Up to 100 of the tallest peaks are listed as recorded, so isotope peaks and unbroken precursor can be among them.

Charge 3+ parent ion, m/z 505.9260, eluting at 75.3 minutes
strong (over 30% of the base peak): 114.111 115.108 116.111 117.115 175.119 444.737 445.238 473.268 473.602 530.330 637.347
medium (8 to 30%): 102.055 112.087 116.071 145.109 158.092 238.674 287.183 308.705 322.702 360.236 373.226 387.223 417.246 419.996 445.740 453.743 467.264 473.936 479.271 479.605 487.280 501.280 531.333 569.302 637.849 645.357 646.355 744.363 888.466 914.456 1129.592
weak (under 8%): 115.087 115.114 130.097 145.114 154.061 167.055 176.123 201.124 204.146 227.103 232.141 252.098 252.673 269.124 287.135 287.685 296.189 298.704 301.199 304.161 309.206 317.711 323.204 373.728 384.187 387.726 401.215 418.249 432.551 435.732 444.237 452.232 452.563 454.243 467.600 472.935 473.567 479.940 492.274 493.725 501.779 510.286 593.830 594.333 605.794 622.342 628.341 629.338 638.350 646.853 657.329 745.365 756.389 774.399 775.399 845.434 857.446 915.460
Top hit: (+144.10)-SK(+144.10)S(+79.97)AEDLLER
Probability correct: 99%
Modifications: an iTRAQ 4-plex tag on the N-terminus, an iTRAQ 4-plex tag on K2 and phosphorylation on S3; Theoretical neutral mass: 1514.7585 Da; Mass error: -1.6 ppm; Share of listed intensity explained: 70%; Backbone bonds with an ion: 9 of 9; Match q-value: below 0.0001; Species: Mus musculus
Peak assignments:
y1 175.119
y2 304.161
y3 417.246
y4 530.330
y5 645.357
y6 774.399
y7 845.434
b1 232.141
b2++ 252.673
b6++ 493.725
y1-NH3 158.092
y2-NH3 287.135
y6-H2O 756.389
y8-H3PO4 914.456
y9-H3PO4++ 593.830
b3-H3PO4++ 287.183
b4-H3PO4++ 322.702
b5-H3PO4++ 387.223
b6-H3PO4 888.466
b6-H3PO4++ 444.737
b7-H3PO4++ 501.280
b9-H3PO4++ 622.342
a1 204.146
precursor-H3PO4+++ 473.268
Imm-E 102.055
Imm-R-NH3 112.087
intact tag 145.109
reporter 114.111
reporter 115.108
reporter 115.114
reporter 116.111
reporter 117.115
y1 isotope 176.123
b3-H3PO4++ isotope 287.685
b4-H3PO4++ isotope 323.204
b5-H3PO4++ isotope 387.726
y3 isotope 418.249
b6-H3PO4++ isotope 445.238
b6-H3PO4++ 2nd isotope 445.740
precursor-H3PO4+++ isotope 473.602
precursor-H3PO4+++ 2nd isotope 473.936
b7-H3PO4++ isotope 501.779
y4 isotope 531.333
y9-H3PO4++ isotope 594.333
y6 isotope 775.399
y8-H3PO4 isotope 915.460

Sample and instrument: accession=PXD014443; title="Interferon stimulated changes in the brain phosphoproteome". Sample origin: Mus musculus. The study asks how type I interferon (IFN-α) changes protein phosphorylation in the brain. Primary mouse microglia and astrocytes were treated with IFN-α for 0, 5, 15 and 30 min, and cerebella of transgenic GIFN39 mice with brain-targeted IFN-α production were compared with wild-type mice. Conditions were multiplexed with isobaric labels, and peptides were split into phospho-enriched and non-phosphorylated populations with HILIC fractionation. Experimental condition: material: primary astrocytes; extract: singly phosphorylated peptides; fraction: 2. Peptides were produced with trypsin as the protease. The instrument in this experiment was Q Exactive.